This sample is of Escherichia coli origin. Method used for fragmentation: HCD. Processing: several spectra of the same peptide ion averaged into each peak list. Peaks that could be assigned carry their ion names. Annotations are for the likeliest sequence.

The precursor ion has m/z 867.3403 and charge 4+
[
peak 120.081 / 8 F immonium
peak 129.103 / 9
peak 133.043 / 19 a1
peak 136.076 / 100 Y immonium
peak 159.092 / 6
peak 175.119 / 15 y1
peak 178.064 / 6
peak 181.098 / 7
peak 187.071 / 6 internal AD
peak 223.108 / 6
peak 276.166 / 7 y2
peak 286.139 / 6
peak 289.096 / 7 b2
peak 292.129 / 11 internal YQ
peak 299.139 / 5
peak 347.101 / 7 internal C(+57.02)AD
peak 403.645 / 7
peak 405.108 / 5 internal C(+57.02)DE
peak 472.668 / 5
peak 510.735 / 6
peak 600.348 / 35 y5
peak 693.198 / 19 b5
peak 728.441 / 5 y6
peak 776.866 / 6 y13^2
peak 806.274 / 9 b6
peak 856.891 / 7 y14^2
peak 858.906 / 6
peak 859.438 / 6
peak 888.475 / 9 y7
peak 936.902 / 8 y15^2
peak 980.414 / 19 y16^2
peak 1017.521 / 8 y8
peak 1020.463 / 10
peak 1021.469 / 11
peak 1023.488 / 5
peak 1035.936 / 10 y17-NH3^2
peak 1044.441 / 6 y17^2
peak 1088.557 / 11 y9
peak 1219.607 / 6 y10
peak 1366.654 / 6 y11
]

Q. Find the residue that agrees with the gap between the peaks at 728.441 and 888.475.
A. The gap is 160.034, which matches cysteine (C) with carbamidomethylation, residue mass 160.031.

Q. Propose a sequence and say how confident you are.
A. C(+57.02)QC(+57.02)DELC(+57.02)SYYQSC(+57.02)C(+57.02)ADFMAEC(+57.02)KPQVTR [almost certain]